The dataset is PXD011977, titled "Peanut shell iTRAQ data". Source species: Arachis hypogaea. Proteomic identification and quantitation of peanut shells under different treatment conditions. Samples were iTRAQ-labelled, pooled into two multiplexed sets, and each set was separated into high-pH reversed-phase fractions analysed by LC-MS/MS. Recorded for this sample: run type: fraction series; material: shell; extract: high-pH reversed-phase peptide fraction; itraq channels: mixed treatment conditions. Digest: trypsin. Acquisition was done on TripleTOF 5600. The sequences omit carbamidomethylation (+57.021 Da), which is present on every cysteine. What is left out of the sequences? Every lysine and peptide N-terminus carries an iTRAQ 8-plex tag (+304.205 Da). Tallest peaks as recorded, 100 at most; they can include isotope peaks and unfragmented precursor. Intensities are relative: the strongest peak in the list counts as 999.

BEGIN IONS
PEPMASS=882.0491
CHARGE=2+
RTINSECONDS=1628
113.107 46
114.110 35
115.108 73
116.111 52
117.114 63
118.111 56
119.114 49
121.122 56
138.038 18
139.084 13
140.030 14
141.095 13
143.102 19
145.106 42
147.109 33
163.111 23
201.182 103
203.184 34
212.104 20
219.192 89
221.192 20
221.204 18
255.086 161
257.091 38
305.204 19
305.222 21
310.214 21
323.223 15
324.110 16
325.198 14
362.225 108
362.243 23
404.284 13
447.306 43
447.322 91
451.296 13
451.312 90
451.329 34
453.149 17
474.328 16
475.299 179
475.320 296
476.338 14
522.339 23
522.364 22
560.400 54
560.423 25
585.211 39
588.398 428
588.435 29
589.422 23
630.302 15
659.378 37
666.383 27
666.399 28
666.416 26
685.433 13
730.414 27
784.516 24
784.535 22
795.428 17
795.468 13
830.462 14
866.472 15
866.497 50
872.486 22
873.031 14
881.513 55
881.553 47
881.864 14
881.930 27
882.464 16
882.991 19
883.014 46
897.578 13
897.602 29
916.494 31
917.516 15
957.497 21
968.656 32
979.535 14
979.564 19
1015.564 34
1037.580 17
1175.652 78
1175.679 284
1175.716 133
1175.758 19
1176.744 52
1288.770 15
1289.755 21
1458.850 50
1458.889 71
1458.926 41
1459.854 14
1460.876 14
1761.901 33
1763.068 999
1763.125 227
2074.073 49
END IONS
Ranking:
#1 GLIPVLAEGSAK [99%]
Formula: C66[13C]14H139N19[15N]2O22; Monoisotopic mass: 1762.0814 Da; Error: +1.3 ppm; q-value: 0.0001; Measured neutral mass: 1762.084 Da; Stretches of unproven order: P4-V5, G9-S10
Interpreted peaks:
451.31 y1
522.36 y2
666.42 y4
866.50 y6
979.56 y7
1175.68 y9
1288.77 y10
362.23 b1
475.32 b2
588.40 b3
784.52 b5
897.60 b6
968.66 b7
447.32 a2
560.40 a3
873.03 p-H2O++
1763.07 p
113.11 reporter
114.11 reporter
115.11 reporter
116.11 reporter
117.11 reporter
118.11 reporter
119.11 reporter
121.12 reporter